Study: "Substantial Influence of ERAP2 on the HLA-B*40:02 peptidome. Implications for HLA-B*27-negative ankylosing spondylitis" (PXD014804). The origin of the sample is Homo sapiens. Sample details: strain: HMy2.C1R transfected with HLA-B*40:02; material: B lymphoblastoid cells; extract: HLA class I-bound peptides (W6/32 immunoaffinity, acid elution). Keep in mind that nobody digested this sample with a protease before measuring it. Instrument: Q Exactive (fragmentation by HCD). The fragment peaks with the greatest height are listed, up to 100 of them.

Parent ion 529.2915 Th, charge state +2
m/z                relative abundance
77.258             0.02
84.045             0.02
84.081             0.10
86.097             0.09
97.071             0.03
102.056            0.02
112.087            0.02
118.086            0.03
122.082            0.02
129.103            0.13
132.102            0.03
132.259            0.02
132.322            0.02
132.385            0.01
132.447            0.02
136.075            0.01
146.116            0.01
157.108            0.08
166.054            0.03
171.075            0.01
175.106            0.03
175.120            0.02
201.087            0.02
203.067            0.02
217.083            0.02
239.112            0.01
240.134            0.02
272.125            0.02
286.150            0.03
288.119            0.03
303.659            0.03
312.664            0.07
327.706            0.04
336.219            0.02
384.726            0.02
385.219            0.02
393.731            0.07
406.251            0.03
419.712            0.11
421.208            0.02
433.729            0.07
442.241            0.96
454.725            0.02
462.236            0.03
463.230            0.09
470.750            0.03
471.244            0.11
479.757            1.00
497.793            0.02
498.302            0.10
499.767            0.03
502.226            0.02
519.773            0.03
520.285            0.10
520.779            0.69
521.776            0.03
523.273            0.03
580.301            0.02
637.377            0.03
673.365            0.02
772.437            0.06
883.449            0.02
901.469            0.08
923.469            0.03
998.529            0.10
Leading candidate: REVIRNDGV
Estimated probability: 99%
Mods: none | Molecular formula: C43H76N16O15 | Monoisotopic mass: 1056.5676 Da | Precursor error: +0.8 ppm | Share of listed intensity explained: 50% | Source protein: General vesicular transport factor p115 (USO1, O60763) | Location: 179-187 | Protein's organism: Homo sapiens | Measured neutral mass: 1056.568 Da
Fragment ions: 118.086: y1 +V; 175.106: y2 +G; 673.365: y6; 772.437: y7 +V; 901.469: y8 +E; 286.150: b2 +RE; 385.219: b3 +V; 498.302: b4 +I; 327.706: b5 2+ +R; 384.726: b6 2+ +N; 442.241: b7 2+ +D; 470.750: b8 2+ +G; 272.125: y3-H2O; 883.449: y8-H2O; 637.377: b5-NH3; 433.729: b7-NH3 2+; 923.469: b8-NH3; 462.236: b8-NH3 2+; 520.285: prec-H2O 2+; 520.779: prec-NH3 2+; 84.045: E-H2O immonium; 86.097: L/I immonium; 102.056: E immonium; 112.087: R-NH3 immonium